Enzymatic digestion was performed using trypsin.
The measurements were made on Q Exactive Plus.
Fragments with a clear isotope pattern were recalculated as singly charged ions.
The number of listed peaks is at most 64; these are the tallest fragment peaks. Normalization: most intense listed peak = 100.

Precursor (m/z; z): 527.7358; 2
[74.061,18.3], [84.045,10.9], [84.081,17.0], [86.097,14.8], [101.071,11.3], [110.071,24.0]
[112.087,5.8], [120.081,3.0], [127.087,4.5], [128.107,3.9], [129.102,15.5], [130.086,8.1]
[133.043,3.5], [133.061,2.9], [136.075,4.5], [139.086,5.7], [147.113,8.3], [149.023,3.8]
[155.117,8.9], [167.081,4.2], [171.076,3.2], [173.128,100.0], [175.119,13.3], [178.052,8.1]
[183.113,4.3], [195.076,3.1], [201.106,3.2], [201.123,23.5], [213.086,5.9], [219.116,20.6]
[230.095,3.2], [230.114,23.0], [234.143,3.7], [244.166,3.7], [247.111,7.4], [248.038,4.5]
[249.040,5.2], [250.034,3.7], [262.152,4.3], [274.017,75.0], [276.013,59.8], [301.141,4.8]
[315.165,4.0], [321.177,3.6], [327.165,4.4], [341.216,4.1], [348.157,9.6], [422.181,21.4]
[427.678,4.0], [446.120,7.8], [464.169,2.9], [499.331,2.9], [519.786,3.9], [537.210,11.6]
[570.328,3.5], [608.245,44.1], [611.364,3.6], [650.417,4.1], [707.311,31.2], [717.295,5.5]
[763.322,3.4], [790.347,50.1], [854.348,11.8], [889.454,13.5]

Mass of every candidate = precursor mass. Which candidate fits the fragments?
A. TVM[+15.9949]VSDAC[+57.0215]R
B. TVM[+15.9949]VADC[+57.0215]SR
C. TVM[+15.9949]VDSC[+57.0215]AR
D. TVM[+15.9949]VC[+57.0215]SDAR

TVM[+15.9949]VADC[+57.0215]SR, labeled B.

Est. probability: 99%
Assigned peaks: 74.061 a1 | 112.087 immonium R-NH3 | 133.043 immonium C(cam) | 173.128 a2 | 175.119 y1 | 183.113 b2-H2O | 201.123 b2 | 262.152 y2 | 348.157 b3 | 422.181 y3 | 427.678 y7(2+) | 537.210 y4 | 608.245 y5 | 707.311 y6 | 790.347 y7-CH4SO | 854.348 y7